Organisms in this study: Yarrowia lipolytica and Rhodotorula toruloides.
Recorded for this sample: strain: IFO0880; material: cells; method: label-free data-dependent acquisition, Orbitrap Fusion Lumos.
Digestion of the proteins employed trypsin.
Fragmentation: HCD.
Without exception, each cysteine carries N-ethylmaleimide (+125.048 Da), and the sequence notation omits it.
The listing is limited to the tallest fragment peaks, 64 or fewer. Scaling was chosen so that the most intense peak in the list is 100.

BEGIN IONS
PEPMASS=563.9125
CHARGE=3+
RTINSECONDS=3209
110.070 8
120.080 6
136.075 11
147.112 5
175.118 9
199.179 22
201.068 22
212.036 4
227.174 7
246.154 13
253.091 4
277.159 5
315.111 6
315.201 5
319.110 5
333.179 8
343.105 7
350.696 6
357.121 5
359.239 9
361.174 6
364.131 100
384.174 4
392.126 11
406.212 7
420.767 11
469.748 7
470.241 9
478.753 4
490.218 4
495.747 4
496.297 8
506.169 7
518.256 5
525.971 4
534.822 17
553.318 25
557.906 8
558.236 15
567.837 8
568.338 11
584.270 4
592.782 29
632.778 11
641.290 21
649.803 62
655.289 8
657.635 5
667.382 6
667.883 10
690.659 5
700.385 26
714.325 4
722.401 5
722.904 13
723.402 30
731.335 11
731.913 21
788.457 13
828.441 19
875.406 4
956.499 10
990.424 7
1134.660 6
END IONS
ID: CYNCQQFGHIAR
Reliability: 0.99
Modified residues: only the fixed ones | Monoisotopic mass: 1688.7188 Da | Precursor mass error: -1.8 ppm | Explained intensity: 63% | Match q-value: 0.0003 | Observed mass: 1688.716 Da | Order not fixed by the main ion series: none
Assignments: 175.12 [y1], 246.15 [y2], 359.24 [y3], 496.30 [y4], 553.32 [y5], 277.16 [y5 2+], 700.39 [y6], 350.70 [y6 2+], 828.44 [y7], 956.50 [y8], 478.75 [y8 2+], 592.78 [y9 2+], 649.80 [y10 2+], 731.34 [y11 2+], 392.13 [b2], 506.17 [b3], 406.21 [y7-NH3 2+], 470.24 [y8-NH3 2+], 584.27 [y9-NH3 2+], 641.29 [y10-NH3 2+], 201.07 [a1], 364.13 [a2], 557.91 [precursor-H2O 3+], 558.24 [precursor-NH3 3+], 315.11 [NC-CO internal], 343.11 [NC internal], 357.12 [CQ internal], 110.07 [immonium H], 120.08 [immonium F], 136.08 [immonium Y]